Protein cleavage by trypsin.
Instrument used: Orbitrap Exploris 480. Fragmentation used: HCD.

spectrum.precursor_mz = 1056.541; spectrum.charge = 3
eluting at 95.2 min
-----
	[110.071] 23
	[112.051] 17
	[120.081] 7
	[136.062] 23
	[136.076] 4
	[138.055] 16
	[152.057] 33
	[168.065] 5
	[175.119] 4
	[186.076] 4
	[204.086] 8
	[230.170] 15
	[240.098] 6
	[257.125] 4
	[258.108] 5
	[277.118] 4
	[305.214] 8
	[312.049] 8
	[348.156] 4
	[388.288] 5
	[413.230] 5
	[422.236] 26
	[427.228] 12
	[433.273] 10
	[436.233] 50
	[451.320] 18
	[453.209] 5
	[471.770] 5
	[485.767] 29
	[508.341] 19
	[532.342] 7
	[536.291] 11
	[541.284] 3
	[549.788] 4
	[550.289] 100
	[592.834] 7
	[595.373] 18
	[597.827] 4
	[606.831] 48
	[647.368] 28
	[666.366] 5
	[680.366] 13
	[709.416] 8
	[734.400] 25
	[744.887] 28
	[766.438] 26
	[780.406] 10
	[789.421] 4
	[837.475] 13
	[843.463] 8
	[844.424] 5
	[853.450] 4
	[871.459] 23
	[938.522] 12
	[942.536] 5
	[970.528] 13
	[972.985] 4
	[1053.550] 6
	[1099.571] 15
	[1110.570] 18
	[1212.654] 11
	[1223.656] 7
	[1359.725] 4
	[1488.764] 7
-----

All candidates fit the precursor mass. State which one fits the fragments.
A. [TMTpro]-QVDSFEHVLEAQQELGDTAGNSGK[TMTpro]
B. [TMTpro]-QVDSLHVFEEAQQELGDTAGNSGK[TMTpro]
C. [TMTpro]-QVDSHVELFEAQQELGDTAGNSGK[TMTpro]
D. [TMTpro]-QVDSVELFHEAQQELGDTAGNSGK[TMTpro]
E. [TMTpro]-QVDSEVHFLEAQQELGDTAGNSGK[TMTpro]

C

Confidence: firm
Identified fragments: y1 +K[TMTpro] (451.320) | y2 +G (508.341) | y3 +S (595.373) | y4 +N (709.416) | y5 +G (766.438) | y6 +A (837.475) | y7 +T (938.522) | y8 +D (1053.550) | y9 +G (1110.570) | y10 +L (1223.656) | b1 +[TMTpro]-Q (433.273) | b2 +V (532.342) | b3 +D (647.368) | b4 +S (734.400) | b5 +H (871.459) | b5++ (436.233) | b6 +V (970.528) | b6++ (485.767) | b7 +E (1099.571) | b7++ (550.289) | b8 +L (1212.654) | b8++ (606.831) | b9 +F (1359.725) | b9++ (680.366) | b10 +E (1488.764) | b10++ (744.887) | b11++ +A (780.406) | b14++ +QQE (972.985) | b5-H2O (853.450) | b5-H2O++ (427.228) | b7-H2O++ (541.284) | b8-H2O++ (597.827) | a5 (843.463) | a6 (942.536) | QE-H2O internal (240.098) | QQ internal (257.125) | QE internal (258.108) | FE internal (277.118) | FEA internal (348.156) | SHVE internal (453.209) | imm(H) (110.071) | imm(F) (120.081) | intact tag (305.214)